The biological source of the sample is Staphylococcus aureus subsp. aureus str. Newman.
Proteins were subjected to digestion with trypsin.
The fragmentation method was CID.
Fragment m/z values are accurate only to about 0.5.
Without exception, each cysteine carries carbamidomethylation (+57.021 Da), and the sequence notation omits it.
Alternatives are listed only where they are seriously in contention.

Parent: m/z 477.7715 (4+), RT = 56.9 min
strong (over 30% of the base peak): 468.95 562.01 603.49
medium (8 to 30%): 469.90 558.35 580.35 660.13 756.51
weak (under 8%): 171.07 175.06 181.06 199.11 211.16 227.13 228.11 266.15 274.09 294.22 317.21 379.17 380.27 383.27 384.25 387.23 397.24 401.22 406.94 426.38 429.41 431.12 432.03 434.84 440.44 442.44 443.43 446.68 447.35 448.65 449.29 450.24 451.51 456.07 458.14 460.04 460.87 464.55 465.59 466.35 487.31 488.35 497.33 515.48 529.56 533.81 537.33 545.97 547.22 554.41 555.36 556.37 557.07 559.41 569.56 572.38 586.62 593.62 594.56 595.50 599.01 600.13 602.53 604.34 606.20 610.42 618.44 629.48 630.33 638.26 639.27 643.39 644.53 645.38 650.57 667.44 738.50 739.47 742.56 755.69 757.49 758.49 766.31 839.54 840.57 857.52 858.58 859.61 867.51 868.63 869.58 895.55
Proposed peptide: GLIIIGSAQVNSHTSALAR
Conf.: leaning, 80%
Other contenders: another sequence or form [doubtful, 20%]
Peak identities: y1 = 175.06, y17+++ = 580.35, y6 = 618.44, y15++ = 756.51, b18++ = 867.51